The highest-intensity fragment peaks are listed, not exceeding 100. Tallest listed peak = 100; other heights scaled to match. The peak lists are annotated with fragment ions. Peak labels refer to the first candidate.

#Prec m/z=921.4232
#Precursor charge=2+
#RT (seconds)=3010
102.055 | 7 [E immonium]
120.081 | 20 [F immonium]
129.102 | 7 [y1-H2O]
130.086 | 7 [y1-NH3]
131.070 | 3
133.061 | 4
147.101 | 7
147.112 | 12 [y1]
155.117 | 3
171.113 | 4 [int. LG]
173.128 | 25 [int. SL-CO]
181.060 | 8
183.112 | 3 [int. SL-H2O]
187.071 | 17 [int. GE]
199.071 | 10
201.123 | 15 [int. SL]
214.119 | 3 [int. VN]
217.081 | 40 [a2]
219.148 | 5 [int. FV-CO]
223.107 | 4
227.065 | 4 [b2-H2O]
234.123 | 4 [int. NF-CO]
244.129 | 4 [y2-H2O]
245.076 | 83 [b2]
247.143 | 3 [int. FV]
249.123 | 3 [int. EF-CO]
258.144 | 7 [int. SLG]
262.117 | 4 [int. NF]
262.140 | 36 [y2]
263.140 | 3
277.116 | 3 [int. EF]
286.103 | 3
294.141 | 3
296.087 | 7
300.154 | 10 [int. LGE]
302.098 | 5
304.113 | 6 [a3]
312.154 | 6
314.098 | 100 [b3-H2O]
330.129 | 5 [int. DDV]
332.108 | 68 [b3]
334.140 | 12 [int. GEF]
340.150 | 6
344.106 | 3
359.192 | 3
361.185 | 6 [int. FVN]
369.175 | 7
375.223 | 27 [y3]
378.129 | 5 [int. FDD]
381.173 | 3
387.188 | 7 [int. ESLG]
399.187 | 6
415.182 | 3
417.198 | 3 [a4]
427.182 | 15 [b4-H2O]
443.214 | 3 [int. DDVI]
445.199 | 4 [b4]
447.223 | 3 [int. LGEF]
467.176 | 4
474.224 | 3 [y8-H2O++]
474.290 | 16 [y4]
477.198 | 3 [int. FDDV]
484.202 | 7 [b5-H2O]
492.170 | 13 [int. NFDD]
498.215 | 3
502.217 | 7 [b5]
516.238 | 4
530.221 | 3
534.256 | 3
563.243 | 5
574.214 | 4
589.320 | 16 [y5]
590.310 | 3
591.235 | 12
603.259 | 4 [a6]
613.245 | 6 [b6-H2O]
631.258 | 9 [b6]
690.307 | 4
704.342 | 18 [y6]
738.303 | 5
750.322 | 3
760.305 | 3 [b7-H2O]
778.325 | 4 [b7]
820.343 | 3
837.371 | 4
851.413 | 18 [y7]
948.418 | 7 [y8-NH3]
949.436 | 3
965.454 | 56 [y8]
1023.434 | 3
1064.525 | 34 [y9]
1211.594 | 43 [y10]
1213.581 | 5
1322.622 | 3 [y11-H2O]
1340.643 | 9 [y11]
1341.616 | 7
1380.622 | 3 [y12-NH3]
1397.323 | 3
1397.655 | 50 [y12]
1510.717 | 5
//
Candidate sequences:
1) DESLGEFVNFDDVIDK	99%
Modifications: none
Calculated monoisotopic mass: 1840.8367 Da
Precursor mass error: -2.6 ppm
Cleavages seen: 14 of 15
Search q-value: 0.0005
Order not shown by the fragments: D1-E2

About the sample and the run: The peptides result from digestion with trypsin. The spectra come from Q Exactive HF, and fragmentation was by HCD.